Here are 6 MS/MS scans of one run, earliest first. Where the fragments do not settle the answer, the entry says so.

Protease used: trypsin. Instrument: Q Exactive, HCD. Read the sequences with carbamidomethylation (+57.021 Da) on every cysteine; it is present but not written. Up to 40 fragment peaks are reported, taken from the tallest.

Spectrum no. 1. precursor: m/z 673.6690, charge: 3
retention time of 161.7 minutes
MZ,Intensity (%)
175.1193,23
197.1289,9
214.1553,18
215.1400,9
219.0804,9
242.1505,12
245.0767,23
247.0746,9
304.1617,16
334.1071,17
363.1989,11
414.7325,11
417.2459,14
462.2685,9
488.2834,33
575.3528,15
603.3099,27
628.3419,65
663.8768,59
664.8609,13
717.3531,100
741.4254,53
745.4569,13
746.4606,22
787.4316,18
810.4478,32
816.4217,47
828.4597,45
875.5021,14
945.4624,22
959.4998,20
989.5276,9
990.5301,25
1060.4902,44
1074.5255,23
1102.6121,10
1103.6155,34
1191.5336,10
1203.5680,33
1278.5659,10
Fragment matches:
- 175.1193: y1
- 816.4217: y7
- 945.4624: y8
- 1060.4902: y9
- 1191.5336: y10
- 1278.5659: y11
- 628.3419: b5
- 741.4254: b6
- 828.4597: b7
- 414.7325: b7++
- 959.4998: b8
- 1074.5255: b9
- 1203.5680: b10
- 810.4478: b7-H2O
- 197.1289: LT-H2O internal
- 215.1400: LT internal
- 219.0804: SM internal
- 245.0767: DE internal
- 247.0746: MD internal
- 334.1071: SMD internal
Proposed peptide: RNLTE[Methyl]ISMDEINDAIDR
Probability correct: 0.20
Alternative assignments: R[Methyl]NLTEISMDEINDAIDR, 0.15
These differ only in where the modification sits.
Neutral mass: 2017.985 Da

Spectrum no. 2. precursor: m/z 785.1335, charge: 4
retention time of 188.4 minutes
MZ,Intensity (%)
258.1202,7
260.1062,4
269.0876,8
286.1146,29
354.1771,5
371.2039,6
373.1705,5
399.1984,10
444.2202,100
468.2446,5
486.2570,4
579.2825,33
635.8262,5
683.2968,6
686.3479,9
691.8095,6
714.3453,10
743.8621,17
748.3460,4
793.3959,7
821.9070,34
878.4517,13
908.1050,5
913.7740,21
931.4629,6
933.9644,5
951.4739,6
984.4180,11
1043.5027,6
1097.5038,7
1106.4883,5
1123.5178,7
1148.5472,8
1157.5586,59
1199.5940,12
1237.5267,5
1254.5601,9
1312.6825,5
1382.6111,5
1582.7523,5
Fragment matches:
- 444.2202: y4
- 931.4629: y8
- 354.1771: y9+++
- 1157.5586: y10
- 579.2825: y10++
- 635.8262: y11++
- 686.3479: y12++
- 743.8621: y13++
- 793.3959: y14++
- 821.9070: y15++
- 878.4517: y16++
- 1382.6111: b14
- 691.8095: b14++
- 748.3460: b15++
- 933.9644: y17-NH3++
- 1237.5267: b13-NH3
- 683.2968: b14-NH3++
- 260.1062: MQ internal
- 373.1705: GVDT internal
- 714.3453: PEFPKD internal
Proposed peptide: EGDVKGSSNAGVMQLGVDTLPEFPKDPGDR with a sodium ion in place of a proton (+21.982 Da); the site is not settled
Probability correct: 0.40
Neutral mass: 3136.505 Da

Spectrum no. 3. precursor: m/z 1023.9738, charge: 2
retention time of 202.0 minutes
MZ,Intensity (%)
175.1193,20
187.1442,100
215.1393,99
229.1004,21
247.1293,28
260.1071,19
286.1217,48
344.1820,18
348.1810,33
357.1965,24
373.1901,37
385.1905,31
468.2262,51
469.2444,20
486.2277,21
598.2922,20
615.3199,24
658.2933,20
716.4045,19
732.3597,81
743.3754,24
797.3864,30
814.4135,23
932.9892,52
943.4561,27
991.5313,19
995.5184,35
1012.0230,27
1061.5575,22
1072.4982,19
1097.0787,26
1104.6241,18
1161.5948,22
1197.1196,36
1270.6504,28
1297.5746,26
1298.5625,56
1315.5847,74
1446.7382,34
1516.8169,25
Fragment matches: none made
Proposed peptide: no reliable match
Neutral mass: 2045.933 Da

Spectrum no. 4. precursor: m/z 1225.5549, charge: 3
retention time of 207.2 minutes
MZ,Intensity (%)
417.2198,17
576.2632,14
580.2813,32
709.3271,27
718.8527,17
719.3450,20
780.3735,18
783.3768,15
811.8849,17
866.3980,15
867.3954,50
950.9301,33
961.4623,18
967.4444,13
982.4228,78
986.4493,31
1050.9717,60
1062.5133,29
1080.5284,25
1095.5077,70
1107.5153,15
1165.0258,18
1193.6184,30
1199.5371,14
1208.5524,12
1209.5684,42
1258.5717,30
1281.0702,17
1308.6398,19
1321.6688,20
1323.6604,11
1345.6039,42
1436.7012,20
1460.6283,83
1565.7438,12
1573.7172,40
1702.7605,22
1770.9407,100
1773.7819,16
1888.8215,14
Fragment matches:
- 417.2198: y3
- 580.2813: y4
- 709.3271: y5
- 867.3954: y7
- 982.4228: y8
- 1095.5077: y9
- 1281.0702: y22-H2O++
Proposed peptide: AEM[Oxidation]LHHFTILQEQGYDAEIDSLIDSAEYQNR with a sodium ion in place of a proton (+21.982 Da) (unlocalised)
Probability correct: 0.30
Neutral mass: 3673.643 Da

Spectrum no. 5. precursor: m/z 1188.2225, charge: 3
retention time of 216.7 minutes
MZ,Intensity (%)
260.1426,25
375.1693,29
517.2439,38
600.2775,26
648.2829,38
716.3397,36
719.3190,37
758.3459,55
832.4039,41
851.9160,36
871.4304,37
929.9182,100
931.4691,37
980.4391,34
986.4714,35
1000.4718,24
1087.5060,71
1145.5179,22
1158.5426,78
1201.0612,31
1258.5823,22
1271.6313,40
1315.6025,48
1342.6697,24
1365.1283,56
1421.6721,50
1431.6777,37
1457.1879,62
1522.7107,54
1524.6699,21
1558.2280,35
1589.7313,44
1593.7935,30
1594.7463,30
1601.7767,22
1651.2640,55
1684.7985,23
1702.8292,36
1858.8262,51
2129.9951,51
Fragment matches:
- 600.2775: y4
- 758.3459: y6
- 1522.7107: y28++
- 1558.2280: y29++
- 1651.2640: y31++
- 260.1426: b2
- 375.1693: b3
- 517.2439: b5
- 1421.6721: b28-H2O++
Proposed peptide: MKDAAIAIANDRN[Deamidated]GITPGDCSALMSEVGTYFDR as its M+2 isotope
Probability correct: 0.55
Alternative assignments: MKDAAIAIAN[Deamidated]DRNGITPGDCSALMSEVGTYFDR as its M+2 isotope, 0.05
Neutral mass: 3561.646 Da (M+2 peak)

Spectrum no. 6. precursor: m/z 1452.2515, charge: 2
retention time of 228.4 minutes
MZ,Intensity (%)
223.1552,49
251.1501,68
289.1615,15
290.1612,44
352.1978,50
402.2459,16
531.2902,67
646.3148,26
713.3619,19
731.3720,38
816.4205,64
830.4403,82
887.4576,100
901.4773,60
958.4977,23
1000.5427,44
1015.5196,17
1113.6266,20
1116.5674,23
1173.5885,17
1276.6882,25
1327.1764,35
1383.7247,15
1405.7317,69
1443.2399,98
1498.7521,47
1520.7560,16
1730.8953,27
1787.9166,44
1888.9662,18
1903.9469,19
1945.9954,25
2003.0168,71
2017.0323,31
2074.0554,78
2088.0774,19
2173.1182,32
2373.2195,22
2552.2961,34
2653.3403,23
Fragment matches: none made
Proposed peptide: unknown
Neutral mass: 2902.488 Da